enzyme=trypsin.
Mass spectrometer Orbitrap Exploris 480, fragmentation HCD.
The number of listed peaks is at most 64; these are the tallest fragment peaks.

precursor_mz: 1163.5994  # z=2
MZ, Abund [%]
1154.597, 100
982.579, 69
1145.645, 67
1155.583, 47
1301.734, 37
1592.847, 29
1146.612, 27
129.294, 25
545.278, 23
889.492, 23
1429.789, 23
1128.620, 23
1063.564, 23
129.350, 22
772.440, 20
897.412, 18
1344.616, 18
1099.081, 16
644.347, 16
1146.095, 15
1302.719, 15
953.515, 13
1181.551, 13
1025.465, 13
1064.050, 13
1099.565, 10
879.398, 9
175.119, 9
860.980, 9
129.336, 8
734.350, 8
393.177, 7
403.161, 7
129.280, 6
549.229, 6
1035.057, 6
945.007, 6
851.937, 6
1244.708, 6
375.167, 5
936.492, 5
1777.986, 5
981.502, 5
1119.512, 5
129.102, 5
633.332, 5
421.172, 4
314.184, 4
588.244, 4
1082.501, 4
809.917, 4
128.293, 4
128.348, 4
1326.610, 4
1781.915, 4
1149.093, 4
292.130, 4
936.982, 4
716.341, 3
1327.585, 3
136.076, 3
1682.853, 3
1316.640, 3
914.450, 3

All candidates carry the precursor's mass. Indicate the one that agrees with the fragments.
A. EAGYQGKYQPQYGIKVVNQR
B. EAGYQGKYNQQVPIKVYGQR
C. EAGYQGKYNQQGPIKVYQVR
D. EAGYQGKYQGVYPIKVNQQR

EAGYQGKYQGVYPIKVNQQR, listed as D. Matched fragment ions of the b and y series: 16 for A, 14 for B, 14 for C and 27 for D.

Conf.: 0.99
Assignments: 1154.597 -> parent-H2O++ | 982.579 -> y8 | 1145.645 -> y9 | 1301.734 -> y11 | 1592.847 -> y13 | 545.278 -> y4 | 889.492 -> y15++ | 1429.789 -> y12 | 1128.620 -> y9-NH3 | 1063.564 -> y18++ | 772.440 -> y6 | 897.412 -> b8 | 1344.616 -> b12 | 1099.081 -> y19++ | 644.347 -> y5 | 953.515 -> y16++ | 1181.551 -> b11 | 1025.465 -> b9 | 879.398 -> b8-H2O | 175.119 -> y1 | 860.980 -> y14++ | 734.350 -> b7 | 393.177 -> a4 | 403.161 -> b4-H2O | 549.229 -> b5 | 1035.057 -> y17++ | 945.007 -> y16-NH3++ | 1244.708 -> y10 | 1777.986 -> y15 | 421.172 -> b4 | 314.184 -> internal QGK | 588.244 -> b6-H2O | 1082.501 -> b10 | 1326.610 -> b12-H2O | 1781.915 -> b16 | 292.130 -> internal YQ | 716.341 -> b7-H2O | 1327.585 -> b12-NH3 | 136.076 -> Y immonium | 1682.853 -> b15